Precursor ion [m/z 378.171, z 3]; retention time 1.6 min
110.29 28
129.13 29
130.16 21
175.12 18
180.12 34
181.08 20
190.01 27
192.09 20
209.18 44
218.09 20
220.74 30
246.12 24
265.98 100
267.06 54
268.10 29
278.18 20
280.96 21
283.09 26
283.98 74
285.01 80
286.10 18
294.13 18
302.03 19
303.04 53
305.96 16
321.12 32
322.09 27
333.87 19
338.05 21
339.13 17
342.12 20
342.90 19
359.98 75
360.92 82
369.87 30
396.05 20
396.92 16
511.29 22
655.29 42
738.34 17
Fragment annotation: 175.12 y1 +R; 220.74 y3^2 +HQ; 511.29 y4 +A; 655.29 y6 +GS; 305.96 y8^3 +IM(ox); 218.09 b2 +GC(cam); 285.01 y2-H2O; 190.01 a2; 303.04 y2 or a3
Proposed sequence: GC(cam)IM(ox)GSAHQR
Assignment confidence: 90%
Calculated monoisotopic mass: 1131.4913 Da; Bonds covered: 5 of 9; Protein: Pyridoxal phosphate phosphatase YigL (yigL, Q8X8L6); Location: 228-237; Organism: Escherichia coli; Measured neutral mass: 1131.491 Da; Stretches of unproven order: G1-C2, I3-M4, G5-S6, H8-Q9

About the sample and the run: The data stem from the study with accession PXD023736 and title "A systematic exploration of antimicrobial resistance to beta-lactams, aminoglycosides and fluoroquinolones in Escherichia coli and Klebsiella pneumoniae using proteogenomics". The biological source of the sample is Escherichia coli. Sample details: material: cell pellet; medium: Mueller-Hinton II broth; time: overnight culture. For digestion, trypsin was used. Measured on Orbitrap Fusion Lumos (HCD). Fragments were measured at unit resolution, so match them within 0.5 m/z.